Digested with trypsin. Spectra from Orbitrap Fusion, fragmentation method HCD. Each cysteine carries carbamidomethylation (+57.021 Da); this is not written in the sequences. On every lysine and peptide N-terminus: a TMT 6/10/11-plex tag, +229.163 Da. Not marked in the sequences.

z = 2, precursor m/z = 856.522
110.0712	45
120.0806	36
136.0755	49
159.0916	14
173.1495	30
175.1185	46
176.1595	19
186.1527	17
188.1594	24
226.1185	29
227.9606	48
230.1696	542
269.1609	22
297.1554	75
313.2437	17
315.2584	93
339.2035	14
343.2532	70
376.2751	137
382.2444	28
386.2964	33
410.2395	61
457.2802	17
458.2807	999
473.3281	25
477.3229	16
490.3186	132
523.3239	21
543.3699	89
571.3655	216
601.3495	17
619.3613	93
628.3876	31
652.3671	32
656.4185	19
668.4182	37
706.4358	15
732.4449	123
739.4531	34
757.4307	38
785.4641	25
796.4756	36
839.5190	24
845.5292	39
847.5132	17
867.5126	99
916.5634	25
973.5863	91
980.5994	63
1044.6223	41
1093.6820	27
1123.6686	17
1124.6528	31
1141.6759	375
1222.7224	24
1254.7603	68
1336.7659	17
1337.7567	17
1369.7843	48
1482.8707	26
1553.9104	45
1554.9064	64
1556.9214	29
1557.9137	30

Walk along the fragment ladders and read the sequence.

Precursor: m/z 856.522; charge: 2+; neutral mass: 1711.029 Da.

y ladder, read from the C-terminal end, beginning with water plus a proton (19.018):
y1 376.2751: +357.2573 = K(+229.16)
y2 490.3186: +114.0435 = N
y3 619.3613: +129.0427 = E
y4 732.4449: +113.0836 = L/I
y5 845.5292: +113.0843 = L/I
y6 916.5634: +71.0342 = A
y7 973.5863: +57.0229 = G
y8 1044.6223: +71.0360 = A
y9 1141.6759: +97.0536 = P
y10 1254.7603: +113.0844 = L/I
y11 1369.7843: +115.0240 = D
From the final y ion to the whole peptide (MH+): 342.25 = L/I with the terminal +229.16

b-ion ladder, read starting at the N-terminus, from a single proton (1.007):
b1 343.2532: +342.2459 = L/I with the terminal +229.16
b2 458.2807: +115.0275 = D
b3 571.3655: +113.0848 = L/I
b4 668.4182: +97.0527 = P
b5 739.4531: +71.0349 = A
b6 796.4756: +57.0225 = G
b7 867.5126: +71.0370 = A
b8 980.5994: +113.0868 = L/I
b9 1093.6820: +113.0826 = L/I
b10 1222.7224: +129.0404 = E
b11 1336.7659: +114.0435 = N
From the last b ion to the whole peptide (MH+ - H2O): 357.26 = K(+229.16)

The matching sequence is IDIPAGAILENK, which has a calculated mass of 1711.029 Da. Caveat: nothing in these steps tells L from I.

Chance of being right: 99%
Matched peaks:
mz,ion
226.1185,internal-PAG
230.1696,cleaved tag
297.1554,internal-PAGA
315.2584,a1
339.2035,internal-IPAG
343.2532,b1
376.2751,y1
410.2395,internal-PAGAI
458.2807,b2
490.3186,y2
523.3239,internal-PAGAIL
543.3699,a3
571.3655,b3
601.3495,y3-18
619.3613,y3
668.4182,b4
732.4449,y4
739.4531,b5
796.4756,b6
839.5190,a7
845.5292,y5
847.5132,p-18^2
867.5126,b7
916.5634,y6
973.5863,y7
980.5994,b8
1044.6223,y8
1093.6820,b9
1123.6686,y9-18
1124.6528,y9-17
1141.6759,y9
1222.7224,b10
1254.7603,y10
1336.7659,b11
1369.7843,y11